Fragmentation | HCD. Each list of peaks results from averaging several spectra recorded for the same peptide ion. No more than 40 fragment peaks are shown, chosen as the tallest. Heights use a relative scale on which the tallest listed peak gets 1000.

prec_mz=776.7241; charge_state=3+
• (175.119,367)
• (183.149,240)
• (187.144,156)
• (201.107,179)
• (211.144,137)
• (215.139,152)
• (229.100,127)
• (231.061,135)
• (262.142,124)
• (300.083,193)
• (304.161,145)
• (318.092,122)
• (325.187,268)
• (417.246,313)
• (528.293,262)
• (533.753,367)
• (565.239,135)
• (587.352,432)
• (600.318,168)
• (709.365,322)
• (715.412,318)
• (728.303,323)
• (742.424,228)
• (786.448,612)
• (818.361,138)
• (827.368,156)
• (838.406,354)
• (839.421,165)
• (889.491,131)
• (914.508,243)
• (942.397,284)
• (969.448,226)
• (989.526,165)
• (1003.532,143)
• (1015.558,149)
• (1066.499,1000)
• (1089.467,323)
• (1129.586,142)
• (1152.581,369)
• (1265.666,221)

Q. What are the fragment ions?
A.
mz,ion
175.12,y1
304.16,y2
417.25,y3
587.35,y5
715.41,y6
786.45,y7
914.51,y8
1015.56,y9
211.14,b2
325.19,b3
600.32,b5
183.15,a2

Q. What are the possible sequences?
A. PINFQGLGGDEANTQAQGILER, 99%

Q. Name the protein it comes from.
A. Uncharacterized chaperone protein YegD (yegD, P36928), residues 157 to 178.

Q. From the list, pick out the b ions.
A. b2, b3 and b5.

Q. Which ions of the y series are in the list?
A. y1, y2, y3, y5, y6, y7, y8 and y9.

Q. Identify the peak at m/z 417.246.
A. At m/z 417.246: y3, corresponding to the last 3 residues (LER), charge 1+.